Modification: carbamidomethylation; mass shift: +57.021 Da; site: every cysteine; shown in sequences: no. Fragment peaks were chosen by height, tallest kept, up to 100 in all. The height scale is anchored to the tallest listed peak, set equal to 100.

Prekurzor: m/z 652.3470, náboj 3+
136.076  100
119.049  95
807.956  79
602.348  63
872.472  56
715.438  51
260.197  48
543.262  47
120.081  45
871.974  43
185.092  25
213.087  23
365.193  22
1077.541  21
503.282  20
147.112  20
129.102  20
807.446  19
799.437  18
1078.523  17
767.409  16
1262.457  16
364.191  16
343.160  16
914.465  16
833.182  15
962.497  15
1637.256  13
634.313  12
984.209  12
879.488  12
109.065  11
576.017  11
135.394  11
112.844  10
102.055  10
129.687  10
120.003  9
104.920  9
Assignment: DPEGLRVFYYLVQDLK - 0.99
PTMs: none; Formula: C92H139N21O26; Precursor error: -0.4 ppm; Stretches of unproven order: D1-P2, G4-V7, Q13-D14
Interpreted peaks:
* 136.076 = imm. Y
* 602.348 = y5
* 872.472 = y14(2+) 13C
* 715.438 = y6
* 260.197 = y2
* 120.081 = imm. F
* 871.974 = y14(2+)
* 185.092 = a2
* 213.087 = b2
* 1077.541 = b9
* 503.282 = y4
* 147.112 = y1
* 129.102 = y1-18
* 807.446 = y13(2+)
* 767.409 = b7
* 343.160 = int(VQD)
* 914.465 = b8
* 102.055 = imm. E

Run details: Material from Homo sapiens was analysed. Sample conditions: method: Q Exactive, LC-MS/MS. The digestion used trypsin. Fragment ions were generated by HCD.